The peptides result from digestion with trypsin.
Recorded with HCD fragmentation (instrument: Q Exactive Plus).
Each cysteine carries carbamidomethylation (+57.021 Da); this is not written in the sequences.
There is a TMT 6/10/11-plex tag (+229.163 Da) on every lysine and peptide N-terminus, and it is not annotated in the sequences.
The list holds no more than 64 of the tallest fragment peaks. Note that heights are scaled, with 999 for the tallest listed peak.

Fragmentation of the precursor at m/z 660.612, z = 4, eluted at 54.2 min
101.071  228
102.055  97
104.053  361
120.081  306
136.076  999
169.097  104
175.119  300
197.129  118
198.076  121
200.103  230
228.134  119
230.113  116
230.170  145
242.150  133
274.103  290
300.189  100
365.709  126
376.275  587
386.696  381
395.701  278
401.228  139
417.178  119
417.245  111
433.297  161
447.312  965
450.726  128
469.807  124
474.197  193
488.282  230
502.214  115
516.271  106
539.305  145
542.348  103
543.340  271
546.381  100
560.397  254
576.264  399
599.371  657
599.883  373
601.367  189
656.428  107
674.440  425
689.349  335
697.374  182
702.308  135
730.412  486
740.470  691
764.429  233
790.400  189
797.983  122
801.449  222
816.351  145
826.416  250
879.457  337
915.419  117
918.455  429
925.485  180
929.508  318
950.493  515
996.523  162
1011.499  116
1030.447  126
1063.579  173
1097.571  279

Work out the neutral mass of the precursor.
Neutral mass: 2638.419 Da; formula: (m/z − 1.00728) × 4.

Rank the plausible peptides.
LAQGMAQLQSATITAVESAGLGHR, 0.99

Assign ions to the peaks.
101.071 [immonium Q] | 102.055 [immonium E] | 104.053 [immonium M] | 175.119 [y1] | 228.134 [GLG internal] | 230.170 [whole tag] | 242.150 [AGL internal] | 539.305 [y5] | 542.348 [b3] | 599.371 [b4] | 697.374 [y7] | 730.412 [b5] | 801.449 [b6] | 826.416 [y8] | 925.485 [y9] | 929.508 [b7] | 996.523 [y10] | 1097.571 [y11]
Apparently also in the isolation window: GCELTQIADYLALER (3+), giving 417.245 [y3] | 488.282 [y4] | 576.264 [b3] | 601.367 [y5] | 689.349 [b4] | 764.429 [y6] | 790.400 [b5] | 879.457 [y7] | 918.455 [b6] | 950.493 [y8] | 1063.579 [y9]